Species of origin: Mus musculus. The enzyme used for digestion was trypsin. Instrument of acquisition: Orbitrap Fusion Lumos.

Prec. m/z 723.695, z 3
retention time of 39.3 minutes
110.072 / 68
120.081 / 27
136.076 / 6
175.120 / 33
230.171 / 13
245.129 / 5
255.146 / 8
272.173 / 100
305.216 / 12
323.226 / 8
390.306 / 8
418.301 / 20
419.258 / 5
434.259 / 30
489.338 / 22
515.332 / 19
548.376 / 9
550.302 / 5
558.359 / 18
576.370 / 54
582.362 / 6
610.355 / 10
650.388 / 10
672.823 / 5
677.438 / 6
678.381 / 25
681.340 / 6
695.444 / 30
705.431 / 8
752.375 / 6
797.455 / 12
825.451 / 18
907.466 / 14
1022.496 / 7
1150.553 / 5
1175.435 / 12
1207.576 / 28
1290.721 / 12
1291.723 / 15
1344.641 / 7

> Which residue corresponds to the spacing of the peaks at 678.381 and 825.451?
The interval measures 147.070 and matches phenylalanine (F), residue mass 147.068.

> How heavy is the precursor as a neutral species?
2168.063 Da, which is the difference m/z − 1.00728 multiplied by 3.

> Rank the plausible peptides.
  [TMTpro]-EPFFHGQDNYDQLVR	very high, 99%

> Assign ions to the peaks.
110.072 (immonium H), 175.120 (y(1)), 434.259 (b(1)), 1207.576 (y(10)), 120.081 (immonium F), 678.381 (b(3)), 515.332 (y(4)), 825.451 (b(4)), 907.466 (y(7)), 305.216 (whole tag), 797.455 (a(4)), 650.388 (a(3)), 1022.496 (y(8)), 1344.641 (y(11)), 136.076 (immonium Y), 1150.553 (y(9)), 672.823 (y(11)(2+)), 245.129 (int(PF))

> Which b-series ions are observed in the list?
b1, b3 and b4.

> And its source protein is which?
Casein kinase II subunit alpha' (Csnk2a2, O54833), residues 231 to 245.

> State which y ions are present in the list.
y1, y4, y7, y8, y9, y10 and y11.